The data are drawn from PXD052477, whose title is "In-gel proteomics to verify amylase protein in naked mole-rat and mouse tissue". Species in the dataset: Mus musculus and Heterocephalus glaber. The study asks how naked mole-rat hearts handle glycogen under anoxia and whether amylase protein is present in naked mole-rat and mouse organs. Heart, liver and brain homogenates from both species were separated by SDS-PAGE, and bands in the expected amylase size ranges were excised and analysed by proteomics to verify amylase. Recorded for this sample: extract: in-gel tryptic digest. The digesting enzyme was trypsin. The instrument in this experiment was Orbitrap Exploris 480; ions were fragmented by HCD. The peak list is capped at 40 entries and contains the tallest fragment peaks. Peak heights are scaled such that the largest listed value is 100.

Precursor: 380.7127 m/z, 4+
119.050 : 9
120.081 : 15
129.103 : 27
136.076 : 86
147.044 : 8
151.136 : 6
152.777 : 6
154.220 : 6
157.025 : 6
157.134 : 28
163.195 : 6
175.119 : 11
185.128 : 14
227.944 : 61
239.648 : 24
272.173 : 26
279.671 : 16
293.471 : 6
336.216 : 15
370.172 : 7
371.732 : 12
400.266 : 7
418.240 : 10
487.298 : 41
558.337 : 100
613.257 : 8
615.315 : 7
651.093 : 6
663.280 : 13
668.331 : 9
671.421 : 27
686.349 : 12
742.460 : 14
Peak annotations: 175.12 (y1+ +R), 272.17 (y2+ +P), 400.27 (y3+ +K), 487.30 (y4+ +S), 558.34 (y5+ +A), 279.67 (y5++), 671.42 (y6+ +I), 336.22 (y6++), 742.46 (y7+ +A), 371.73 (y7++), 157.13 (internal-IA-CO), 185.13 (internal-IA), 136.08 (imm. Y)
Top candidate: YNKDGSIAIASKPR (high)
PTMs: none | Chemical formula: C66H110N20O21 | Theoretical neutral mass: 1518.8154 Da | Explained intensity: 61% | Observed mass: 1518.822 Da | Order not fixed by the main ion series: Y1-I7